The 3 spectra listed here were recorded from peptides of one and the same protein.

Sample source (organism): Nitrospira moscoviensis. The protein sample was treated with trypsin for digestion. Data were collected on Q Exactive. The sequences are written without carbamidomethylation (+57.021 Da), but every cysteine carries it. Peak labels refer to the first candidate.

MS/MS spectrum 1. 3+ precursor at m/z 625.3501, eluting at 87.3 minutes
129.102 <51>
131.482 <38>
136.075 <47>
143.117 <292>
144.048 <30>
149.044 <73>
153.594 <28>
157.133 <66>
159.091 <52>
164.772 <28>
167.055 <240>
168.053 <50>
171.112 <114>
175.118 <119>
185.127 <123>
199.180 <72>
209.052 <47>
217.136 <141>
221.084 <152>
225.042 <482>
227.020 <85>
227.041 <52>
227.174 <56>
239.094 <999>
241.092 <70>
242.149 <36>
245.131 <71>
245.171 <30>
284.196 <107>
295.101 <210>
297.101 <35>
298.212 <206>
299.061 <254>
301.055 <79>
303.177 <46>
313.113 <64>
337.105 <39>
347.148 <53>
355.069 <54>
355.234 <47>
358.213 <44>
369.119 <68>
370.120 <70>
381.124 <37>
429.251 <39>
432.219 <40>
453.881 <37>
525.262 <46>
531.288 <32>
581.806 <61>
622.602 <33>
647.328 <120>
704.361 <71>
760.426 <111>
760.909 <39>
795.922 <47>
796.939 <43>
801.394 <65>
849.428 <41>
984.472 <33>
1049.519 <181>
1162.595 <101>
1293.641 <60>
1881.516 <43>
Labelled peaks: {"a2": 143.12, "b2": 171.11, "y1": 175.12, "b3": 284.20, "internal ILA": 298.21, "y2": 303.18, "b4": 355.23, "internal LLM": 358.21, "internal ALLM": 429.25, "y3": 432.22, "y9++": 525.26, "y4": 531.29, "y10++": 581.81, "y11++": 647.33, "y6": 760.43, "y14++": 795.92, "y9": 1049.52, "y10": 1162.60, "y11": 1293.64}
Peptide: GILALLMISSDKTVEQR (99%)

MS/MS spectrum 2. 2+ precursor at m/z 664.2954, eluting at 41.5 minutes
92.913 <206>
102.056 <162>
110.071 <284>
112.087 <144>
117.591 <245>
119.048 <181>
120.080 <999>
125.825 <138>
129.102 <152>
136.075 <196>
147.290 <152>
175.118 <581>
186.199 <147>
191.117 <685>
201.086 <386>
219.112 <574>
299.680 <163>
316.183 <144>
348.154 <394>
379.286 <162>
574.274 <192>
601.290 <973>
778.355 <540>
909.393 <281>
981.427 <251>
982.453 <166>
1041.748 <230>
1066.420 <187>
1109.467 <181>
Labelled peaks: {"E immonium": 102.06, "H immonium": 110.07, "R-NH3 immonium": 112.09, "F immonium": 120.08, "Y immonium": 136.08, "y1": 175.12, "a2": 191.12, "internal AE": 201.09, "b2": 219.11, "b3": 348.15, "y6": 778.36, "y7": 909.39, "y9": 1109.47}
Peptide: FAEAMTMAYHR (99%)

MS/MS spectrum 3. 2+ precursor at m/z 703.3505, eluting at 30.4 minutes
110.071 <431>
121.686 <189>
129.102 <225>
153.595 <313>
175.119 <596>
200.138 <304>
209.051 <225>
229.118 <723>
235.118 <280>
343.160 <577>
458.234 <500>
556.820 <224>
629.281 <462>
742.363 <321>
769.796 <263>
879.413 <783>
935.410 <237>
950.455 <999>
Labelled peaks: {"H immonium": 110.07, "y1": 175.12, "b2": 229.12, "b3": 343.16, "y5": 629.28, "y6": 742.36, "y8": 950.46}
Peptide: VENIAHLMGHER (99%)

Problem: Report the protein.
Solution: UDP-glucuronate decarboxylase (Uxs, A0A0K2GFL2).

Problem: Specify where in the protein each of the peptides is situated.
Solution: VENIAHLMGHER (38-49), FAEAMTMAYHR (151-161), GILALLMISSDKTVEQR (222-238).

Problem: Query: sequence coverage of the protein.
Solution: Of 339 residues, they cover 40 (12%).